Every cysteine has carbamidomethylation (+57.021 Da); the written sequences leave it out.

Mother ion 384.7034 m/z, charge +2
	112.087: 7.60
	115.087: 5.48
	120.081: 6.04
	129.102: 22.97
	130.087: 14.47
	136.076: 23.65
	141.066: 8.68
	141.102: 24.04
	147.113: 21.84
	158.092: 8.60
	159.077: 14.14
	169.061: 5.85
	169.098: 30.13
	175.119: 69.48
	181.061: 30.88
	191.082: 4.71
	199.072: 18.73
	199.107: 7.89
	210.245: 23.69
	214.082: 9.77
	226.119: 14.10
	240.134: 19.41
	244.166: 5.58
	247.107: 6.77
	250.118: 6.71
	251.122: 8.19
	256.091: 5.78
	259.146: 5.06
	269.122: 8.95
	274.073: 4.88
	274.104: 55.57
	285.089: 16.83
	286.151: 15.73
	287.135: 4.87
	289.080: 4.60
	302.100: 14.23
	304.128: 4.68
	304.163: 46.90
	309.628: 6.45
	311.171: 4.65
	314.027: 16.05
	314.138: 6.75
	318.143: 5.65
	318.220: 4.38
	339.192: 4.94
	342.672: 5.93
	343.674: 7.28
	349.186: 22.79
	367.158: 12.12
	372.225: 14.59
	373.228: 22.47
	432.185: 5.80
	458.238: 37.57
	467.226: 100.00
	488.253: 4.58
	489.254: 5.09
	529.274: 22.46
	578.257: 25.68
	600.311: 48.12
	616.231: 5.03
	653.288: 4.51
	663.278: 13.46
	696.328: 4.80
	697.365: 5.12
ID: APAAPADR - secure
Mods: none | Monoisotopic mass: 767.3926 Da | Intensity explained: 29% | Bond coverage: 5 of 7 | Source protein: Zinc finger CCCH domain-containing protein 18 (ZC3H18, Q86VM9) | Residues: 881-888 | Neutral mass: 767.392 Da | Residues whose order the peaks leave open: P5-D7
Fragment assignments:
175.119 y1
600.311 y6
458.238 y4
169.098 b2
141.102 a2
349.186 y7^2
529.274 y5
240.134 b3
158.092 y1-17
112.087 immonium R-17
697.365 y7
311.171 b4

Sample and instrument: This sample is of Homo sapiens origin. Proteolysis was carried out with trypsin. The spectra come from LTQ Orbitrap, and fragmentation was by HCD.